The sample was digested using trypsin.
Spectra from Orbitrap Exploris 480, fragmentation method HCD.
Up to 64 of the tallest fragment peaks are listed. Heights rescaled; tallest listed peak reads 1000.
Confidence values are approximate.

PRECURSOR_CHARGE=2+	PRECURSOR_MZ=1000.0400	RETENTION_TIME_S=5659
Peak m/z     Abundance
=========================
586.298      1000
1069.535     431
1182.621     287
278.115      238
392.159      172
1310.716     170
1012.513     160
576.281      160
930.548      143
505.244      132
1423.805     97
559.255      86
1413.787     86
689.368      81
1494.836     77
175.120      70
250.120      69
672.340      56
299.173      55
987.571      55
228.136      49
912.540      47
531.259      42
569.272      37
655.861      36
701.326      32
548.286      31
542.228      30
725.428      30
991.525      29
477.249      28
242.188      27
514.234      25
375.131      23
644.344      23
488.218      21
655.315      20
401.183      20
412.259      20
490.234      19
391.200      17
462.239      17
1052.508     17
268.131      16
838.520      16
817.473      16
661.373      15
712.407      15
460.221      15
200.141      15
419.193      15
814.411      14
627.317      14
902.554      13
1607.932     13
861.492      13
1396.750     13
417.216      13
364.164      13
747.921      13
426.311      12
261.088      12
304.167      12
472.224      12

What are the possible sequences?
NYNLALKLGPTLDPANER
Assignment confidence: 99%

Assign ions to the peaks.
175.120 (y1), 200.141 (int. NL-CO), 228.136 (int. NL), 242.188 (int. LK), 250.120 (a2), 261.088 (b2-NH3), 278.115 (b2), 299.173 (int. NLA), 304.167 (y2), 364.164 (a3), 375.131 (b3-NH3), 391.200 (int. YNL), 392.159 (b3), 401.183 (y3-NH3), 412.259 (int. NLAL), 426.311 (int. LALK), 462.239 (int. YNLA), 472.224 (y4-NH3), 477.249 (a4), 488.218 (b4-NH3), 505.244 (b4), 548.286 (a5), 559.255 (b5-NH3), 569.272 (y5-NH3), 576.281 (b5), 586.298 (y5), 655.861 (y12 2+), 661.373 (a6), 672.340 (b6-NH3), 689.368 (b6), 701.326 (y6), 712.407 (y13 2+), 747.921 (y14 2+), 814.411 (y7), 861.492 (y16 2+), 902.554 (a8), 912.540 (b8-H2O), 930.548 (b8), 987.571 (b9), 991.525 (prec-NH3 2+), 1012.513 (y9), 1052.508 (y10-NH3), 1069.535 (y10), 1182.621 (y11), 1310.716 (y12), 1396.750 (b13-NH3), 1413.787 (b13), 1423.805 (y13), 1494.836 (y14), 1607.932 (y15)

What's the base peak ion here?
The m/z 586.298 peak is y5, meaning the last 5 residues (PANER), charge 1+.

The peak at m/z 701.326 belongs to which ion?
The signal at m/z 701.326 is annotated y6: the last 6 residues (DPANER), charge 1+.

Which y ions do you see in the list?
y1, y2, y5, y6, y7, y9, y10, y11, y12, y13, y14, y15 and y16.